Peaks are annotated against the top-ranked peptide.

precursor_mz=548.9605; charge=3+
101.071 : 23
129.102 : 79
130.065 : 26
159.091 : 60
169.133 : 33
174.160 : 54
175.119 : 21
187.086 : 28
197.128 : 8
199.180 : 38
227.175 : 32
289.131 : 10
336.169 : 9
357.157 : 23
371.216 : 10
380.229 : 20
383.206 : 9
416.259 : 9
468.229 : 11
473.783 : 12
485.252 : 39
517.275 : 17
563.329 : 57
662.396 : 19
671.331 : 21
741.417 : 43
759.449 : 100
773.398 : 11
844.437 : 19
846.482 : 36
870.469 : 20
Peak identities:
  175.12 y1 +R
  416.26 y3 +LQ
  563.33 y4 +F
  662.40 y5 +V
  759.45 y6 +P
  380.23 y6++
  846.48 y7 +S
  289.13 b2 +KC(cam)
  485.25 b4 +PV
  671.33 b5 +W
  336.17 b5++
  468.23 b4-NH3
  169.13 int. PV-CO
  197.13 int. PV
  357.16 int. C(cam)PV
  383.21 int. PVW
  101.07 imm(Q)
  159.09 imm(W)
Match: KC(cam)PVWQSPVFLQR [very high]
Modifications: carbamidomethylation on C2; Calculated mass: 1643.8606 Da; Error: -0.6 ppm; Intensity explained: 57%; Backbone bonds with an ion: 9 of 12; From protein: Acetyl-coA carboxylase (BN1205_071180, V4YZX5)

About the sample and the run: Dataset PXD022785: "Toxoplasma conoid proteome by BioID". The sample analysed here came from Toxoplasma gondii RH. Sample conditions: strain: RH Δku80 TATi; material: tachyzoites; treatment: biotin; dose: 150 µM; time: 24 h; medium: ED1 medium in human foreskin fibroblasts; extract: streptavidin pulldown. Peptides were generated by digestion with trypsin. Note that the instrument was Q Exactive.